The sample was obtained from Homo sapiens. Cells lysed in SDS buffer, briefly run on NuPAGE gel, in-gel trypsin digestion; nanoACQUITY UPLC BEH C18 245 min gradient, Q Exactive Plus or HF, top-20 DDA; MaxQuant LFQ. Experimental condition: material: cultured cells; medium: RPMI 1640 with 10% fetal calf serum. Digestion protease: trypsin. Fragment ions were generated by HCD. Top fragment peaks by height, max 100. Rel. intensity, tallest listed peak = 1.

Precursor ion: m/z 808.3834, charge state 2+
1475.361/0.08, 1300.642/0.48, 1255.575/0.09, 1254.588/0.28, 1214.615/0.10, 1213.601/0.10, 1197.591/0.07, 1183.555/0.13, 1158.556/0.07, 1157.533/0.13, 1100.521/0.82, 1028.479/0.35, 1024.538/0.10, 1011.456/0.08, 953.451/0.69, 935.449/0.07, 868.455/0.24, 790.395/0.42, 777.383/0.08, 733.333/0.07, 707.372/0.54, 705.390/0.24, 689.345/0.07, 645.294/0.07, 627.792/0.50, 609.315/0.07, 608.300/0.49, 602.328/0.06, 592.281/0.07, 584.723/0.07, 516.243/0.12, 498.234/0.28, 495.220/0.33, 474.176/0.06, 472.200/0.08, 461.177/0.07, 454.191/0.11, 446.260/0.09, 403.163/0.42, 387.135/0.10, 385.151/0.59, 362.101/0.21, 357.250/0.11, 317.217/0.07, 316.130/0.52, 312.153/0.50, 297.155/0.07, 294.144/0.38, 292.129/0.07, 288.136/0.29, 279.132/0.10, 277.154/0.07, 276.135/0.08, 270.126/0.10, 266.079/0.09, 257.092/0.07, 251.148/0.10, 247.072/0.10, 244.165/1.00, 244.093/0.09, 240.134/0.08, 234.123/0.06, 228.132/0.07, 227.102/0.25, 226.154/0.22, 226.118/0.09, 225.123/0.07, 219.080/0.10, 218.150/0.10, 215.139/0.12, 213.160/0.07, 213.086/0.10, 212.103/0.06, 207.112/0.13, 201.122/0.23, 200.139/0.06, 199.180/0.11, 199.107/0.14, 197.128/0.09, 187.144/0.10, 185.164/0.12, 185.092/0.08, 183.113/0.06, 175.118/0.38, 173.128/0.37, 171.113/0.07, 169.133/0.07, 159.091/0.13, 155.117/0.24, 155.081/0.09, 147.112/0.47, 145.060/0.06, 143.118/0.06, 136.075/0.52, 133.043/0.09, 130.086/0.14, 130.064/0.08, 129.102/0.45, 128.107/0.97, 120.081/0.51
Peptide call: [Acetyl]-LC[Carbamidomethyl]SLFYTNEEVAK
Confidence: 99%
Modifications: acetylation on the N-terminus and carbamidomethylation on C2; Molecular formula: C72H110N16O24S; Theoretical neutral mass: 1614.7600 Da; Explained intensity: 44%; Bonds covered: 10 of 12; Taxon: Homo sapiens; Precursor neutral mass: 1614.752 Da; Order not shown by the fragments: L1-C2, N8-E9
Assigned peaks: 147.11 (y1 +K), 218.15 (y2 +A), 317.22 (y3 +V), 446.26 (y4 +E), 689.35 (y6 +NE), 790.40 (y7 +T), 953.45 (y8 +Y), 1100.52 (y9 +F), 1213.60 (y10 +L), 1300.64 (y11 +S), 316.13 (b2 +[Acetyl]-LC[Carbamidomethyl]), 403.16 (b3 +S), 516.24 (b4 +L), 129.10 (y1-H2O), 130.09 (y1-NH3), 200.14 (y2-H2O), 201.12 (y2-NH3), 935.45 (y8-H2O), 385.15 (b3-H2O), 498.23 (b4-H2O), 645.29 (b5-H2O), 128.11 (a1), 288.14 (a2), 472.20 (int NEEV), 120.08 (imm(F)), 133.04 (imm(C(cam))), 136.08 (imm(Y)), 1214.62 (y10 iso1)